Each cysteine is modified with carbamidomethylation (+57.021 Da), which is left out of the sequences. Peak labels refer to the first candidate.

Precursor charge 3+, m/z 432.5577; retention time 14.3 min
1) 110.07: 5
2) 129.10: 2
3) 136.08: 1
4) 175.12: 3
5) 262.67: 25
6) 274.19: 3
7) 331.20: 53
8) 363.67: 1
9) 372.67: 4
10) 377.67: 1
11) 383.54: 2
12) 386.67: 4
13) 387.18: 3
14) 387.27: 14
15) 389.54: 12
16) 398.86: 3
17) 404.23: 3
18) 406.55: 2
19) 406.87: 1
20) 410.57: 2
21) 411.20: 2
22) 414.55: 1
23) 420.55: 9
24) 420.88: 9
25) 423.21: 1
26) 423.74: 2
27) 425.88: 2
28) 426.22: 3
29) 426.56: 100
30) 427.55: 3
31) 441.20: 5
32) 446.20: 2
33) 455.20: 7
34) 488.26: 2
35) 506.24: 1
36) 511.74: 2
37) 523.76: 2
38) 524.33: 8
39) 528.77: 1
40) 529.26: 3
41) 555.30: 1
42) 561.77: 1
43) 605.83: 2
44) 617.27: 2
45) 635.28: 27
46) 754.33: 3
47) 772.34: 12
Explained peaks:
- 175.12: y1 +R
- 274.19: y2 +V
- 387.27: y3 +L
- 524.33: y4 +H
- 262.67: y4++
- 331.20: y5++ +H
- 389.54: y9+++
- 635.28: b5
- 772.34: b6 +H
- 386.67: b6++
- 455.20: b7++ +H
- 511.74: b8++ +L
- 617.27: b5-H2O
- 754.33: b6-H2O
- 377.67: b6-H2O++
- 446.20: b7-H2O++
- 426.56: precursor-H2O+++
- 506.24: int FRSD
- 110.07: imm H
Putative peptide: EFRSDHHLVR
Posterior probability: 0.99
PTMs: none
Calculated monoisotopic mass: 1294.6531 Da
Precursor error: -1.4 ppm
Share of listed intensity explained: 80%
Bonds covered: 6 of 9
Observed mass: 1294.651 Da
Order taken from the database: F2-D5

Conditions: Sample details: run type: standard. Fragmentation was done with HCD. Source: synthetic peptides.